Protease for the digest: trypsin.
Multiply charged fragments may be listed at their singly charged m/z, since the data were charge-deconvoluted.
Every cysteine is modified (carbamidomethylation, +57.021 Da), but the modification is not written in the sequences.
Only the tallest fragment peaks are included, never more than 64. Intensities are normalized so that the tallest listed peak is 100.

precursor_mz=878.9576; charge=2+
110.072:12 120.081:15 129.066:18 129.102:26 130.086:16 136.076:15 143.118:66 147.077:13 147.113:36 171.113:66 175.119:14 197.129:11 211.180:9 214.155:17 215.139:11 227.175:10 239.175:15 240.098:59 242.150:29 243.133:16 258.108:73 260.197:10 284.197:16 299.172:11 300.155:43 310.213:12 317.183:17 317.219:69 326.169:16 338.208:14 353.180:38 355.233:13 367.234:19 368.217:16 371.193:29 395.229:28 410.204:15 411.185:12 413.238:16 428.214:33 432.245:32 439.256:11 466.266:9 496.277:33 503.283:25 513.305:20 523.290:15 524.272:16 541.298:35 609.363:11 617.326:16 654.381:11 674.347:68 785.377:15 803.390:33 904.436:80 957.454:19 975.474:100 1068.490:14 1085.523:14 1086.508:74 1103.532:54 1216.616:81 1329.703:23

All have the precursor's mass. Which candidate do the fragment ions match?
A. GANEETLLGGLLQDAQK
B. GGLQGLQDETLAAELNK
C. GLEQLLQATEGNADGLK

C, peptide GLEQLLQATEGNADGLK. Totals of matched b and y ions: 2 for A, 2 for B and 18 for C.

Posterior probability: 99%
Marked peaks: 975.474 (y10), 1216.616 (y12), 904.436 (y9), 1086.508 (y11-17), 258.108 (int(EQ)), 317.219 (y3), 674.347 (y7), 143.118 (a2), 171.113 (b2), 240.098 (int(EQ-18)), 1103.532 (y11), 300.155 (b3), 353.180 (int(LEQ-18)), 147.113 (y1), 541.298 (b5), 803.390 (y8), 428.214 (b4), 432.245 (y4), 242.150 (int(QL)), 371.193 (int(LEQ)), 129.102 (y1-18), 503.283 (y5), 1329.703 (y13), 513.305 (a5), 214.155 (int(QL-28)), 130.086 (y1-17), 524.272 (b5-17), 243.133 (int(LE)), 617.326 (y6), 410.204 (b4-18), 785.377 (y8-18), 523.290 (b5-18), 1085.523 (y11-18), 355.233 (int(QLL)), 411.185 (b4-17), 654.381 (b6), 215.139 (int(LE-28)), 260.197 (y2), 227.175 (int(LL))